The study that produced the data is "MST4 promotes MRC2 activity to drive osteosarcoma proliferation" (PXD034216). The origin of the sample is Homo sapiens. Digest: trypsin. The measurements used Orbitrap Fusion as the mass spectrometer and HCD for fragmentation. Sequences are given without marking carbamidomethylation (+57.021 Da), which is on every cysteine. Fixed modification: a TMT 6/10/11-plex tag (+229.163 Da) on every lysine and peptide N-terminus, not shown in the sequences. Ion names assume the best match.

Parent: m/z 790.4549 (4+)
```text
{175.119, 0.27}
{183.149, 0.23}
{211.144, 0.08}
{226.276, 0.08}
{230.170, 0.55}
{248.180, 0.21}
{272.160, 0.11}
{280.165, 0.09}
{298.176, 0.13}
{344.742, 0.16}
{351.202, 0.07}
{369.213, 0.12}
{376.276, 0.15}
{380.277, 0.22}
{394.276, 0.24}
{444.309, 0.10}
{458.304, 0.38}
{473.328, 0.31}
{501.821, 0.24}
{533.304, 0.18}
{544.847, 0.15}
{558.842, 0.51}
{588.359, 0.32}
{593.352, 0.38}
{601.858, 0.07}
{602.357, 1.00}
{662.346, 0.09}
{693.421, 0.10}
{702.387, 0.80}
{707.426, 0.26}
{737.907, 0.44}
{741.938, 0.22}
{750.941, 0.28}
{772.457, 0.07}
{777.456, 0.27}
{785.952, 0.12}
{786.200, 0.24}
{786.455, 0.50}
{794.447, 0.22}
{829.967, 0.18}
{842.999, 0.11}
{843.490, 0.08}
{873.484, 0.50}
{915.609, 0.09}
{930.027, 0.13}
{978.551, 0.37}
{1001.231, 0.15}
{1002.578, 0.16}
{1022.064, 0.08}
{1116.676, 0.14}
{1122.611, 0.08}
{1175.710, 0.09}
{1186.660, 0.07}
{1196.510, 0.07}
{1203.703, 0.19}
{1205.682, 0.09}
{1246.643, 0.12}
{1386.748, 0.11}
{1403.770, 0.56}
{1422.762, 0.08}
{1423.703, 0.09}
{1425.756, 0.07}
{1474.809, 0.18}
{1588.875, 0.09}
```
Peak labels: 175.119 y1 +R, 533.304 y5, 662.346 y6 +E, 1403.770 y11, 702.387 y11²⁺, 1474.809 y12 +A, 737.907 y12²⁺, 794.447 y13²⁺ +L, 829.967 y14²⁺ +A, 873.484 y15²⁺ +S, 930.027 y16²⁺ +I, 978.551 y17²⁺ +P, 1022.064 y18²⁺ +S, 1122.611 y20²⁺ +SN, 344.742 b2²⁺ +KT, 394.276 b3²⁺ +V, 915.609 b4 +Q, 458.304 b4²⁺, 501.821 b5²⁺ +S, 1116.676 b6 +N, 558.842 b6²⁺, 1203.703 b7 +S, 602.357 b7²⁺, 707.426 b9²⁺ +PI, 750.941 b10²⁺ +S, 786.455 b11²⁺ +A, 842.999 b12²⁺ +L, 1386.748 y11-NH3, 593.352 b7-H2O²⁺, 741.938 b10-H2O²⁺, 777.456 b11-H2O²⁺, 1175.710 b17-H2O²⁺, 785.952 precursor-H2O⁴⁺, 786.200 precursor-NH3⁴⁺, 183.149 internal PI-CO, 211.144 internal PI, 272.160 internal ISA, 280.165 internal SPI-H2O, 298.176 internal SPI, 369.213 internal PISA, 230.170 intact tag
Top hit: KTVQSNSPISALAPTGKEEGLSTR (prob. 0.99)
PTMs: only the fixed ones
Precursor mass error: -0.3 ppm
Protein: Vesicle-associated membrane protein-associated protein B/C (VAPB, O95292)
Location: 200-223
Order not shown by the fragments: K1-T2, P14-E18, G20-T23